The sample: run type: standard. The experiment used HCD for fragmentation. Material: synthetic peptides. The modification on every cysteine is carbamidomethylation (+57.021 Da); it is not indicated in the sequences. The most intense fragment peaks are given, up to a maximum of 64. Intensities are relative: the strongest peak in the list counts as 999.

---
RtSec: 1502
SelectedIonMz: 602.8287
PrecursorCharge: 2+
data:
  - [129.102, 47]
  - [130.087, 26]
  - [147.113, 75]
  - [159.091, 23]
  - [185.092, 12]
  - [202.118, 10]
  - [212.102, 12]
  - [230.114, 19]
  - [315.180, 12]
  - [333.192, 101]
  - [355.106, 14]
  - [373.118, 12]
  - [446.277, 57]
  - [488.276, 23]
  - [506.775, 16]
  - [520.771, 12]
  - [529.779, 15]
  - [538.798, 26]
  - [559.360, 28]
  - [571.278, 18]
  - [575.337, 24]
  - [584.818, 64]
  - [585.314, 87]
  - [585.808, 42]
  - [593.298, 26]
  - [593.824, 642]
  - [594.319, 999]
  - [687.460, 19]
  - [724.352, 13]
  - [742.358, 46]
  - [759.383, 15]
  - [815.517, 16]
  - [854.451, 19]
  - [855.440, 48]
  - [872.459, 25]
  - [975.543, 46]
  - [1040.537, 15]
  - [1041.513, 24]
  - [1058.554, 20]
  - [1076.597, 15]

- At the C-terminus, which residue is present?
  Lysine, symbol K.

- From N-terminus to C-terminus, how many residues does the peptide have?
  Length: 9 residues.

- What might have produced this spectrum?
  QTCQKILWK (confident, 99%)

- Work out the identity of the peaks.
  precursor-NH3++ at 594.32, precursor-H2O++ at 593.82, y2 at 333.19, y1 at 147.11, y3 at 446.28, b7-NH3 at 855.44, y1-H2O at 129.10, b6-NH3 at 742.36, y7 at 975.54, y4 at 559.36, y1-NH3 at 130.09, y8++ at 538.80, b7 at 872.46, b8-NH3 at 1041.51, y7++ at 488.28, imm W at 159.09, b8 at 1058.55, y5 at 687.46, b2 at 230.11, b7-H2O at 854.45, y6 at 815.52, b6 at 759.38, y8 at 1076.60, b8++ at 529.78, b8-H2O at 1040.54, b3-NH3 at 373.12, y2-H2O at 315.18, b8-H2O++ at 520.77, b2-H2O at 212.10, a2 at 202.12

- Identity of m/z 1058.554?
  m/z 1058.554 represents b8, namely the first 8 residues (QTCQKILW), charge 1+.

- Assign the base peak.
  m/z 594.319, ion precursor-NH3++, the whole peptide after loss of ammonia.

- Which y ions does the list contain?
  y1, y2, y3, y4, y5, y6, y7 and y8.

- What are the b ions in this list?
  b2, b6, b7 and b8.